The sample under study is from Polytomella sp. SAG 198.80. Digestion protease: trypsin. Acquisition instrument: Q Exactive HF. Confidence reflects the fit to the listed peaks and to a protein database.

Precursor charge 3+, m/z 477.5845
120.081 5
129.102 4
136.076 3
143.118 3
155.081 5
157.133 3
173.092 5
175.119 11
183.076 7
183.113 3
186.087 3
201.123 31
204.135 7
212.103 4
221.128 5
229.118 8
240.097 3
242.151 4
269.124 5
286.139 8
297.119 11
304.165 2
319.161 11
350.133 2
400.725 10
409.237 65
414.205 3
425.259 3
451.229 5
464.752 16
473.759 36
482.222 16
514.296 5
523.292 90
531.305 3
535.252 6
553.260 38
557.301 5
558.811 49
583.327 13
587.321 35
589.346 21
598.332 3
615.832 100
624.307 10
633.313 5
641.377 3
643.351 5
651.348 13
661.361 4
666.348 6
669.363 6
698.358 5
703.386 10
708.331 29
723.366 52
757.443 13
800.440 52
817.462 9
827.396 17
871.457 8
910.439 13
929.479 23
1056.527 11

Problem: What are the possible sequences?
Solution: EAGGAVEPLRFER
Certainty: 0.99
Also possible: none in contention

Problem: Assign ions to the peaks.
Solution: 175.119 y1, 451.229 y3, 817.462 y6, 409.237 y6(2+), 473.759 y7(2+), 523.292 y8(2+), 558.811 y9(2+), 587.321 y10(2+), 615.832 y11(2+), 651.348 y12(2+), 703.386 y5-NH3, 800.440 y6-NH3, 400.725 y6-NH3(2+), 929.479 y7-NH3, 464.752 y7-H2O(2+), 183.076 b2-H2O, 240.097 b3-H2O, 297.119 b4-H2O, 173.092 a2, 186.087 AGG internal, 201.123 VE-CO internal, 229.118 VE internal, 643.351 PLRFE internal, 120.081 imm F